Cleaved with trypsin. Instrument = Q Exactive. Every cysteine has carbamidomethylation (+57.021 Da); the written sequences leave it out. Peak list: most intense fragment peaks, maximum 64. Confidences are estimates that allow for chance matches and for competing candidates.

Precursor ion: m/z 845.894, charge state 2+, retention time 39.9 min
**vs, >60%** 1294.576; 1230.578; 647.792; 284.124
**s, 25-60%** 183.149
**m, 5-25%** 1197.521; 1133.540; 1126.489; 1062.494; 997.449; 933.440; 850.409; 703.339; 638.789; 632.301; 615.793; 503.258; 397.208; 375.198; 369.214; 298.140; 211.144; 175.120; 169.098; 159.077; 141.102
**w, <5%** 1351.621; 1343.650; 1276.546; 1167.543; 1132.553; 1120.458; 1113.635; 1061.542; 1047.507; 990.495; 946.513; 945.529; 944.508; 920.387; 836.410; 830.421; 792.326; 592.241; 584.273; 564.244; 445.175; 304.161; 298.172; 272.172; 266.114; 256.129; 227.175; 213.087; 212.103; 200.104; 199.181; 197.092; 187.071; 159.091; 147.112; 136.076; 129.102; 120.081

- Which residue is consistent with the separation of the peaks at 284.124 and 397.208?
  The gap amounts to 113.084; the matching residue is leucine or isoleucine (L/I) at residue mass 113.084.

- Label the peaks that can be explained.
  647.792 = y11(2+) | 1294.576 = y11 | 1230.578 = y11-64 | 284.124 = b3 | 183.149 = int. PI-28 | 615.793 = y11-64(2+) | 211.144 = int. PI | 850.409 = y7 | 703.339 = y6 | 169.098 = int. AP | 1126.489 = y9 | 175.120 = y1 | 997.449 = y8 | 298.140 = int. PAE | 369.214 = a4 | 1197.521 = y10 | 141.102 = int. AP-28 | 503.258 = y4 | 632.301 = y5 | 1062.494 = y9-64 | 397.208 = b4 | 933.440 = y8-64 | 638.789 = y11-18(2+) | 375.198 = y3 | 159.077 = a2 | 445.175 = int. PAEM[Oxidation] | 187.071 = b2 | 256.129 = a3 | 304.161 = y2 | 266.114 = b3-18 | 120.081 = F immonium | 592.241 = int. PAEM[Oxidation]F | 200.104 = int. QA

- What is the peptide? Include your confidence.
  DAPIPAEM[Oxidation]FAEQAER
Match confidence: 99%
Runners-up: none

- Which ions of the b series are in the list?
  b2, b3 and b4.